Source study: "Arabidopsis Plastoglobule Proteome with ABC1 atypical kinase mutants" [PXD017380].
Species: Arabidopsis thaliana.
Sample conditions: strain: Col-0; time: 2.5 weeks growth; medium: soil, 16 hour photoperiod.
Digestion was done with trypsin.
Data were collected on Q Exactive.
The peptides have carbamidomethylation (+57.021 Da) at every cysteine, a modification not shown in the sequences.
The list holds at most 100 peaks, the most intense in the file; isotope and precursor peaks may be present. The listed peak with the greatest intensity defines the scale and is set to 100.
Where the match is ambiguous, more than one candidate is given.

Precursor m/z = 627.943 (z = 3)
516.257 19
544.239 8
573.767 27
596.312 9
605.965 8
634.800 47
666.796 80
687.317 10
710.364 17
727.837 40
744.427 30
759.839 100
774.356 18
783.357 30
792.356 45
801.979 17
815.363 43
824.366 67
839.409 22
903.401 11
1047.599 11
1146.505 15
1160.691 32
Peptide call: SFEWGEDKESHDM(+15.99)LR - high, 99%
Mods: oxidation on M13; Elemental formula: C80H116N22O29S; Calculated mass: 1880.7999 Da; Matched intensity: 76%; Bond coverage: 8 of 14; Protein match: Stress-response A/B barrel domain-containing protein At5g22580 (At5g22580, Q9FK81); Residues: 39-53; Protein's organism: Arabidopsis thaliana; Observed mass: 1880.807 Da
Peak labels: y5 (687.317), y6 (774.356), y7 (903.401), y8++ (516.257), y9 (1146.505), y9++ (573.767), y11++ (666.796), y12++ (759.839), y13++ (824.366), y6-CH4SO (710.364), y11-CH4SO++ (634.800), y12-CH4SO++ (727.837), y13-CH4SO++ (792.356), y13-H2O++ (815.363)